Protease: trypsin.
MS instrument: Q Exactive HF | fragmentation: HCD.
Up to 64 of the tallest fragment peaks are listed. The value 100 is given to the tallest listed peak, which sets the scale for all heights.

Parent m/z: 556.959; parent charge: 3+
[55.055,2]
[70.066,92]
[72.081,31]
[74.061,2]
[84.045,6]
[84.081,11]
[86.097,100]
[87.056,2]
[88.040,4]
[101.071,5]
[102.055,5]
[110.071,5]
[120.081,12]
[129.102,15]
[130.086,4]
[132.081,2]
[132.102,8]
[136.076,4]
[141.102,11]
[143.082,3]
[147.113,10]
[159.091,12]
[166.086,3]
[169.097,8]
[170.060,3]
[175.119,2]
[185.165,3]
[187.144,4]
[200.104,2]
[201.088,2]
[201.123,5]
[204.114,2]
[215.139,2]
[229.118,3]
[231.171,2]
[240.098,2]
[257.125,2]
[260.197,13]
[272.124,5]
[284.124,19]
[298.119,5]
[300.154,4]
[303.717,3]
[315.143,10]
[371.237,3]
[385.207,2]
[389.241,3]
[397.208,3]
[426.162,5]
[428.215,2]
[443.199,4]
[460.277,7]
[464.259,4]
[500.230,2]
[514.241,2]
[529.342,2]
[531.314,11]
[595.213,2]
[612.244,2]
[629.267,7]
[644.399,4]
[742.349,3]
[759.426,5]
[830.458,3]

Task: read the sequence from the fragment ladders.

From precursor m/z 556.959 and charge 3+, the neutral mass comes to 1667.855 Da.

y series from the C-terminal end, starting value H2O + H+ (19.018):
y1 147.113: +128.095 = K
y2 260.197: +113.084 = L/I
y3 389.241: +129.044 = E
y4 460.277: +71.036 = A
y5 531.314: +71.037 = A
y6 644.399: +113.085 = L/I
y7 759.426: +115.027 = D
y8 830.458: +71.032 = A
Interval from the last y ion to the full peptide (MH+): 838.40 = a gap of unknown composition

From a start of one proton (1.007), the b ions read from the N-terminal end:
b2 315.143: +314.136 = a gap that could be Q + W
b3 443.199: +128.056 = Q
b4 514.241: +71.042 = A
b5 629.267: +115.026 = D
b6 742.349: +113.082 = L/I

Between the cleavages of b 742.349 and y 830.458, by the precursor mass: 97.06 = P

Reading, N- to C-terminus: [314.136 Da]QADLPADLAAELK (unresolved stretches are given as masses). L stands for leucine or isoleucine, which have the same mass.

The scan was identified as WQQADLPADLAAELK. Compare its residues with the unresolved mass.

314.136: WQ, 314.138 by calculation
Whole peptide: calculated 1667.852 Da, measured 1667.855.

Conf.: firm
Ions assigned:
  70.066 P immonium
  74.061 y1(2+)
  84.045 E-18 immonium
  84.081 K-17 immonium
  86.097 L/I immonium
  88.040 D immonium
  101.071 Q immonium
  102.055 E immonium
  129.102 y1-18
  130.086 y1-17
  141.102 int(PA-28)
  143.082 int(AA)
  147.113 y1
  159.091 W immonium
  169.097 int(PA)
  200.104 int(QA)
  201.088 int(AE)
  201.123 int(DL-28)
  229.118 int(DL)
  257.125 int(QQ)
  260.197 y2
  272.124 int(AAE)
  284.124 int(PAD)
  298.119 b2-17
  300.154 int(ADL)
  315.143 b2
  385.207 int(LAAE)
  389.241 y3
  397.208 int(ADLP)
  428.215 int(QADL)
  443.199 b3
  460.277 y4
  464.259 y9(2+)
  514.241 b4
  531.314 y5
  612.244 b5-17
  629.267 b5
  644.399 y6
  742.349 b6
  759.426 y7
  830.458 y8